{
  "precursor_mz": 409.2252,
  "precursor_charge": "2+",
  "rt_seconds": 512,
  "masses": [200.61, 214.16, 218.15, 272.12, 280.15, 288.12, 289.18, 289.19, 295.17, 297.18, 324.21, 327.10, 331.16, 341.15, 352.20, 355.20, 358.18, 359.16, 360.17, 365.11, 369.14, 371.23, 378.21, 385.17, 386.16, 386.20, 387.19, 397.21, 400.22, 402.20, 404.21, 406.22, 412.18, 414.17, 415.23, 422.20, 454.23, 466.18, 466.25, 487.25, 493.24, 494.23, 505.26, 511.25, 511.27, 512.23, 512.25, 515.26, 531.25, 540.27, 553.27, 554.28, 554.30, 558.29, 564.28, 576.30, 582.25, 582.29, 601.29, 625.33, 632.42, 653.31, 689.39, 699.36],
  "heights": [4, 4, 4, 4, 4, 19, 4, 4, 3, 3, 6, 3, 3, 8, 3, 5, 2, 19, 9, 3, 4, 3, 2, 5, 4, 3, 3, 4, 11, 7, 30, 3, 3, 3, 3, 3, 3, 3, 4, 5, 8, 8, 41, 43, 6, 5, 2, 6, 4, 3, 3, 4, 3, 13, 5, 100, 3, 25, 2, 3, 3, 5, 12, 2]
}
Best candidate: QIATDAAK
Confidence in the match: confident
Modified residues: none | Chemical formula: C34H60N10O13 | Precursor error: +2.1 ppm | Intensity explained: 66% | Bonds covered: 6 of 7 | From protein: 2-isopropylmalate synthase (leuA, Q57BV2) | Precursor neutral mass: 816.436 Da
Peak assignments:
mz,ion
576.30,y(6)+
511.25,b(5)-H2O+
505.26,y(5)+
404.21,y(4)+
582.29,b(6)-H2O+
288.12,internal ATD
359.16,internal ATDA
558.29,y(6)-H2O+
689.39,y(7)+
400.22,precursor-H2O++
512.23,b(5)-NH3+
487.25,y(5)-H2O+
289.19,y(3)+
397.21,b(4)-NH3+
218.15,y(2)+
214.16,a(2)+
295.17,b(3)-H2O+
387.19,y(4)-NH3+
386.20,y(4)-H2O+

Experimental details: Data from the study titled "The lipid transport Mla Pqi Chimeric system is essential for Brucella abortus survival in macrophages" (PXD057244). Taxonomy: Brucella abortus. Conditions of this sample: material: cell lysate; extract: Strep-tag affinity pull-down of MpcA (MagStrep XT beads). Protein cleavage by trypsin. Mass spectrometer used: timsTOF Pro.